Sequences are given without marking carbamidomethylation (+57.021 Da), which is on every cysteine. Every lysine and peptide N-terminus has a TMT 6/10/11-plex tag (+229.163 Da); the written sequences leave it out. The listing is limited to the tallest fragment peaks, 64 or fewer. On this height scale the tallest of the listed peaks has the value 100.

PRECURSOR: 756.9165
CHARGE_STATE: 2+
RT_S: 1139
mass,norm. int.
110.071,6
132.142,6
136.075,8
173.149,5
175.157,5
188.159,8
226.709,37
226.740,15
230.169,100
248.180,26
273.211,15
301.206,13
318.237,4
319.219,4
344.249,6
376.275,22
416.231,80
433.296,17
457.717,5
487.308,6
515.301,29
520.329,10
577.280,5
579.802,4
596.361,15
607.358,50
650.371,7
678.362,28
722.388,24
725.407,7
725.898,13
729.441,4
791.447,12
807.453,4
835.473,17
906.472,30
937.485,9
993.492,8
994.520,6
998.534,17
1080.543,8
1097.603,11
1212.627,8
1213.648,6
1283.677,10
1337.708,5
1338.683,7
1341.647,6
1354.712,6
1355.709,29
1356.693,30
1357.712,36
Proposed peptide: AN[Deamidated]VYLDSSGK
How sure: 99%
Chemical formula: C61[13C]8H111N13[15N]2O22
Theoretical neutral mass: 1511.8237 Da
Precursor error: -3.5 ppm
Intensity explained: 62%
Cleavages seen: 9 of 9
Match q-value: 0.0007
Neutral mass: 1511.818 Da
Peak assignments: 136.075 = Y immonium; 230.169 = whole tag; 273.211 = a1; 301.206 = b1; 376.275 = y1; 416.231 = b2; 433.296 = y2; 487.308 = a3; 515.301 = b3; 520.329 = y3; 607.358 = y4; 650.371 = a4; 678.362 = b4; 722.388 = y5; 791.447 = b5; 835.473 = y6; 906.472 = b6; 993.492 = b7; 998.534 = y7; 1080.543 = b8; 1097.603 = y8; 1212.627 = y9; 1213.648 = y9 M+1

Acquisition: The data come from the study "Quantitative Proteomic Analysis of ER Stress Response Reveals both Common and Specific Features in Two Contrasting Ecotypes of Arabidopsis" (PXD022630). The specimen is from Arabidopsis thaliana. The sample: material: whole seedlings. Cleavage enzyme: trypsin. Instrument and fragmentation method: Q Exactive, HCD.